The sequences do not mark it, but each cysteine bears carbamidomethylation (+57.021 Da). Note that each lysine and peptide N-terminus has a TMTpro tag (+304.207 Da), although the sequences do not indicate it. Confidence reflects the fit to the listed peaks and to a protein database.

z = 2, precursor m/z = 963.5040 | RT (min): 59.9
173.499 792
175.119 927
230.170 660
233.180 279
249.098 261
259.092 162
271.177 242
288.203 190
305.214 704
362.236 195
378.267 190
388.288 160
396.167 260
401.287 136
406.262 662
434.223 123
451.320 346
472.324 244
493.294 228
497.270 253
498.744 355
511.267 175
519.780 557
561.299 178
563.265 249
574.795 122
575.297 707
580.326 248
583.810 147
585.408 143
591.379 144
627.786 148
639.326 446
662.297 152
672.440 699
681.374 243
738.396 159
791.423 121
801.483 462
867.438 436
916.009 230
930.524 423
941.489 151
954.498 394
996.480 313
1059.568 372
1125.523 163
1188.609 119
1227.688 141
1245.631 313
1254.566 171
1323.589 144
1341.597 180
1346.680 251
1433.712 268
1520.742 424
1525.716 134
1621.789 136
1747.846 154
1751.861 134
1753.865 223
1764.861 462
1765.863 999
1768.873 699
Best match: TSSTGEEEESLAILR
Confidence: 0.99
Alternatives: none
PTMs: only the fixed ones
Calculated mass: 1924.9914 Da
Mass error: +1.1 ppm
Share of listed intensity explained: 49%
Protein's organism: Rattus norvegicus
Observed mass: 1924.993 Da
Order taken from the database: none
Interpreted peaks:
175.119 → y1
288.203 → y2
401.287 → y3
472.324 → y4
585.408 → y5
672.440 → y6
801.483 → y7
930.524 → y8
1059.568 → y9
1188.609 → y10
1245.631 → y11
1346.680 → y12
1433.712 → y13
1520.742 → y14
406.262 → b1
493.294 → b2
580.326 → b3
681.374 → b4
738.396 → b5
867.438 → b6
996.480 → b7
1125.523 → b8
1254.566 → b9
1341.597 → b10
1525.716 → b12
271.177 → y2-NH3
1323.589 → b10-H2O
378.267 → a1
954.498 → precursor-H2O(2+)
259.092 → int. EE
305.214 → whole tag

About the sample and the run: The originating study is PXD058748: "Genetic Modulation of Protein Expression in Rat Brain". Material from Rattus norvegicus was analysed. Experimental condition: material: whole brain. Digestion protease: trypsin. Instrument: Orbitrap Fusion; fragmentation: HCD.